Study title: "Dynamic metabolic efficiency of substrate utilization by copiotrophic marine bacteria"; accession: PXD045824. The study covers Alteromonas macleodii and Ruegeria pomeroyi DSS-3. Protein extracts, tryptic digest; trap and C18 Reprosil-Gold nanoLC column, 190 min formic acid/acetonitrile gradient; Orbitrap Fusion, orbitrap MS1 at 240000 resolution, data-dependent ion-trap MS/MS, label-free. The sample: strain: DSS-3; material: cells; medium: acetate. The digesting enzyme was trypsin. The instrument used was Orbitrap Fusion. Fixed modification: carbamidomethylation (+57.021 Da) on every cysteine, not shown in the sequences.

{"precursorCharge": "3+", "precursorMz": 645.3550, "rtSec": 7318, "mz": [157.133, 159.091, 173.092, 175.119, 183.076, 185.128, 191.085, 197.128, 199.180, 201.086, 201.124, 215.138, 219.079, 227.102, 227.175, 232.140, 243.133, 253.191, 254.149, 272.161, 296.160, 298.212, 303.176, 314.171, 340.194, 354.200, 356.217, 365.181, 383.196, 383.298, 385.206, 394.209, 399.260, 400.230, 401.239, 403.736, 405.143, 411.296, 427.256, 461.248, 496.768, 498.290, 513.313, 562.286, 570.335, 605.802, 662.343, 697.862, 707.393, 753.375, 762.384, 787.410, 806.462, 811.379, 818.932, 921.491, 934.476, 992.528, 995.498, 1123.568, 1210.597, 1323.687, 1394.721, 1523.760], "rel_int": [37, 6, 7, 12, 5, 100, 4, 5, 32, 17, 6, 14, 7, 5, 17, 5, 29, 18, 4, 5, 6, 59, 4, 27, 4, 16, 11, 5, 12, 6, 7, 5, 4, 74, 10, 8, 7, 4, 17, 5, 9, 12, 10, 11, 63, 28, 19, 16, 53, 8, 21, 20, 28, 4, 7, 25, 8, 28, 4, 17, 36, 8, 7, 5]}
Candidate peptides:
1. IALIEALSMADVHGLPAGR (99%)
Modifications: none | Elemental formula: C85H144N24O25S | Precursor error: -1.2 ppm | Species: Ruegeria pomeroyi | Neutral mass: 1933.043 Da | Order taken from the database: I1-A2
Interpreted peaks: 157.133: a2 | 173.092: int EA-CO | 175.119: y1 | 183.076: int EA-H2O | 185.128: b2 | 191.085: int SM-CO | 199.180: int LI-CO | 201.086: int EA | 201.124: int LS | 215.138: int IE-CO | 219.079: int SM | 227.175: int LI | 232.140: y2 | 243.133: int IE | 254.149: int ALS-H2O | 272.161: int ALS | 296.160: int IEA-H2O | 298.212: b3 | 303.176: y3 | 314.171: int IEA | 354.200: y7^2 | 356.217: int LIE | 383.298: a4 | 400.230: y4 | 403.736: y8^2 | 405.143: int SMAD | 411.296: b4 | 427.256: int ALIE | 461.248: y9^2 | 496.768: y10^2 | 513.313: y5 | 562.286: y11^2 | 570.335: y6 | 605.802: y12^2 | 662.343: y13^2 | 697.862: y14^2 | 707.393: y7 | 753.375: y15-H2O^2 | 762.384: y15^2 | 806.462: y8 | 818.932: y16^2 | 921.491: y9 | 992.528: y10 | 1123.568: y11 | 1210.597: y12 | 1323.687: y13 | 1394.721: y14 | 1523.760: y15